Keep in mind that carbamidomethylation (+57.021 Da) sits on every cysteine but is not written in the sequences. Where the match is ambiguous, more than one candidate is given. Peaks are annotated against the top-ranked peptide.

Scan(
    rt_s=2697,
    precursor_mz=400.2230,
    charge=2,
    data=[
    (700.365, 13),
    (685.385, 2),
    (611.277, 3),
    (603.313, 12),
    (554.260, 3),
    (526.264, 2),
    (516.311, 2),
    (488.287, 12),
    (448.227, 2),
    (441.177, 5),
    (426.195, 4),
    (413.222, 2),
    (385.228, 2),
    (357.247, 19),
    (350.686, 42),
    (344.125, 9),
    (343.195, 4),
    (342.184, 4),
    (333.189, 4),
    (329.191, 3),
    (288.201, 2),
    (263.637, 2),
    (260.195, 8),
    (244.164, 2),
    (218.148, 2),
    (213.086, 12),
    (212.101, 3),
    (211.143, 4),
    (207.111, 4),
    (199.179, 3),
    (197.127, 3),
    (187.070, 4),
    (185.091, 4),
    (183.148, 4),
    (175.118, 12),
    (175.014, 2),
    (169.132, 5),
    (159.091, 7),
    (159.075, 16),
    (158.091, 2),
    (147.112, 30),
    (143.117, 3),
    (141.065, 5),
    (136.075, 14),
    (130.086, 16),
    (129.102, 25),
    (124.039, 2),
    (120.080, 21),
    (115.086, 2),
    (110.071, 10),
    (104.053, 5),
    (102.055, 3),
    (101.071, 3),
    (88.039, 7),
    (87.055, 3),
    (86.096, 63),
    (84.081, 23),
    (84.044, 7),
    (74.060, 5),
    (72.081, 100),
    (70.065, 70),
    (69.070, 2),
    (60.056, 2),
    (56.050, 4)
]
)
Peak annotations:
imm. P: 70.065
imm. V: 72.081
imm. K-NH3: 84.081
imm. L/I: 86.096
imm. D: 88.039
imm. M: 104.053
y1-H2O+: 129.102
y1-NH3+: 130.086
y1+: 147.112
a2+: 169.132
int PI-CO: 183.148
int PD-CO: 185.091
b2+: 197.127
int PI: 211.143
int PD: 213.086
y2+: 260.195
int MPI: 342.184
int PDM: 344.125
y6++: 350.686
y3+: 357.247
int PDMP: 441.177
y4+: 488.287
int PDMPI: 554.260
y5+: 603.313
y6+: 700.365
Rank 1: VPDMPIK 99%
Mods: none
Formula: C36H62N8O10S
Calculated mass: 798.4310 Da
Error: +0.6 ppm
Matched intensity: 74%
Protein: Filamin B (FLNB, A0A671XTP3)
Position in protein: 163-169
Measured neutral mass: 798.431 Da

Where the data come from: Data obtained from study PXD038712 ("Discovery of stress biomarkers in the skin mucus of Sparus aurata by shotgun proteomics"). organism=Sparus aurata. Experimental condition: material: skin mucus; treatment: repeated net-handling. The enzyme used for digestion was trypsin. Instrument used: Q Exactive.